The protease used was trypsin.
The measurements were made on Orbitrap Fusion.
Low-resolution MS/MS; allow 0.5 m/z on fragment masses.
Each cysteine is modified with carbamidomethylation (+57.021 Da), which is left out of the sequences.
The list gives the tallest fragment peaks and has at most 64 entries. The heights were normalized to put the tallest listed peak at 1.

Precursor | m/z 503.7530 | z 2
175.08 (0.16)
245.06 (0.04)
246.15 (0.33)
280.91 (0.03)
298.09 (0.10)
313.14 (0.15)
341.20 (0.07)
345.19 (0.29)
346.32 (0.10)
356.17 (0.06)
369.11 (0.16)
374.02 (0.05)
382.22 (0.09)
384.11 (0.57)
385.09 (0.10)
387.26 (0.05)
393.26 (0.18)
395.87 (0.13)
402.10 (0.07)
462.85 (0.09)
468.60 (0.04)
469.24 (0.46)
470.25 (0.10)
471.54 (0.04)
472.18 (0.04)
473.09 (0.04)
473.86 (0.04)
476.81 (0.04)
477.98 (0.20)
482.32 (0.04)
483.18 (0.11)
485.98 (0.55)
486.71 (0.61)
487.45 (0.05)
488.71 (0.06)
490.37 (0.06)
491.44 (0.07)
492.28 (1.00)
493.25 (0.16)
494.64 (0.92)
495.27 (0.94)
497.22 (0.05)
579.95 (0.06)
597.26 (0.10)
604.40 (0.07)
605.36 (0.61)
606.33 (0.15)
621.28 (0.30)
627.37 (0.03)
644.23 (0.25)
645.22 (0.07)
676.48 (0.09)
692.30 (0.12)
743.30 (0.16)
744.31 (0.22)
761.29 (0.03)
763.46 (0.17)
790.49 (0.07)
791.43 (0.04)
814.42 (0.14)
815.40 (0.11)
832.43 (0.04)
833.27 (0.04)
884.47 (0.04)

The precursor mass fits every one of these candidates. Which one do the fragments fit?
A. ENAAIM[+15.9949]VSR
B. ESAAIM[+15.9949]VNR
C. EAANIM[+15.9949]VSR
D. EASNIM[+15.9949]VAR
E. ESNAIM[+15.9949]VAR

E
Matched b and y fragment ions: 7 for A, 5 for B, 3 for C, 8 for D and 11 for E.

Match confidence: 0.99
Peak labels:
m/z 175.08: y1
m/z 246.15: y2
m/z 345.19: y3
m/z 492.28: y4
m/z 605.36: y5
m/z 676.48: y6
m/z 790.49: y7
m/z 395.87: y7^2
m/z 402.10: b4
m/z 761.29: b7
m/z 832.43: b8
m/z 313.14: b3-H2O
m/z 384.11: b4-H2O
m/z 497.22: b5-H2O
m/z 644.23: b6-H2O
m/z 743.30: b7-H2O
m/z 744.31: b7-NH3
m/z 814.42: b8-H2O
m/z 494.64: precursor-H2O^2
m/z 493.25: y4 13C
m/z 606.33: y5 13C
m/z 791.43: y7 13C